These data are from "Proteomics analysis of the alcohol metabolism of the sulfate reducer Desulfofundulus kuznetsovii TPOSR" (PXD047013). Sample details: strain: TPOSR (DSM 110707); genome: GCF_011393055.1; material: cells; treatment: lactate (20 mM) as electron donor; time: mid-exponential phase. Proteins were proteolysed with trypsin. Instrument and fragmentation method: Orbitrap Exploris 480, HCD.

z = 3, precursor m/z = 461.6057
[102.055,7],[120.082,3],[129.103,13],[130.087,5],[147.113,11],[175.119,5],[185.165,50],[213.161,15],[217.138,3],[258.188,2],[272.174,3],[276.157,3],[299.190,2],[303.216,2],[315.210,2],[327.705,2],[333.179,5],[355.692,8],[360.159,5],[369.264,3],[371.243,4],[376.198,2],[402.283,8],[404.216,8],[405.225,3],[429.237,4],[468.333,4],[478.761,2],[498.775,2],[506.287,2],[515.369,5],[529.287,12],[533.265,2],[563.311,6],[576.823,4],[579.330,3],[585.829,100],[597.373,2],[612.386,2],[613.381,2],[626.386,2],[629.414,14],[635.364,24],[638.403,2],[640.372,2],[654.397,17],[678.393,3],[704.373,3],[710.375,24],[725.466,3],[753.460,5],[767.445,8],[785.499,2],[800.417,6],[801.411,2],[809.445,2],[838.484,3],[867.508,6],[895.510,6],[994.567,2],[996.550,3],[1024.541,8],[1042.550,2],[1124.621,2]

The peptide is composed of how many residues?
The peptide has 13 residues.

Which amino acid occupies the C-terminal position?
Lysine, i.e. K.

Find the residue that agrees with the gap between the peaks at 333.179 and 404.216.
Peak-to-peak difference 71.037; matches alanine (A), residue mass 71.037.

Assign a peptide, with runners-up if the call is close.
LVLTRPAVEAGEK 99%

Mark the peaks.
147.113 y1, 276.157 y2, 333.179 y3, 404.216 y4, 800.417 y8, 478.761 y9(2+), 529.287 y10(2+), 585.829 y11(2+), 635.364 y12(2+), 213.161 b2, 129.103 y1-H2O, 130.087 y1-NH3, 576.823 y11-H2O(2+), 185.165 a2, 371.243 internal-LTR, 102.055 Imm-E

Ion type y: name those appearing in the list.
y1, y2, y3, y4, y8, y9, y10, y11 and y12.

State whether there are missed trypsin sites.
Count: 0.

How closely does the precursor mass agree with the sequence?
The error is +1.7 ppm, given a calculated m/z of 461.6049.

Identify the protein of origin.
PhoH-like protein (GFC01_02950, A0A6N7IMS8, Desulfofundulus thermobenzoicus), residues 162 to 174; the same sequence is also encoded elsewhere (other genes: 1).